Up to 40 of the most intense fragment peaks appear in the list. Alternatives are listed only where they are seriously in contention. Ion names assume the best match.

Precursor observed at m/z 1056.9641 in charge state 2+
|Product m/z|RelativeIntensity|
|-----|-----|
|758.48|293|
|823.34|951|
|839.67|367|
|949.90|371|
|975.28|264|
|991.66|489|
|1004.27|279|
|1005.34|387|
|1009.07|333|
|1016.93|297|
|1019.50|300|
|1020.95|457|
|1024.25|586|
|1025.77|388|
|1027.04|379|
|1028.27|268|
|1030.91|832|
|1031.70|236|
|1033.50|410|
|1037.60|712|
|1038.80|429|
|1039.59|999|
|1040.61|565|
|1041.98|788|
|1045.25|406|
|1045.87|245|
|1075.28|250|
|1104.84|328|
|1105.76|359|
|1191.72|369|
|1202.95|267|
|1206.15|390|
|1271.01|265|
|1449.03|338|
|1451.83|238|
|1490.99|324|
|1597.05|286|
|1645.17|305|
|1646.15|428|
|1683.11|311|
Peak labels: 991.66 [y9] | 1104.84 [y10] | 1449.03 [y13] | 1683.11 [y15] | 949.90 [y17++] | 758.48 [y7-NH3] | 1191.72 [b11-H2O]
Hits:
1. NTSQSFENTLSEEASDPEK (60%)

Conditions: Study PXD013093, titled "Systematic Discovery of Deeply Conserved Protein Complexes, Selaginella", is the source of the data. Taxonomy: Selaginella moellendorffii. Enzyme: trypsin. Instrument for these spectra: Orbitrap Fusion Lumos. Low-resolution MS/MS; allow 0.5 m/z on fragment masses.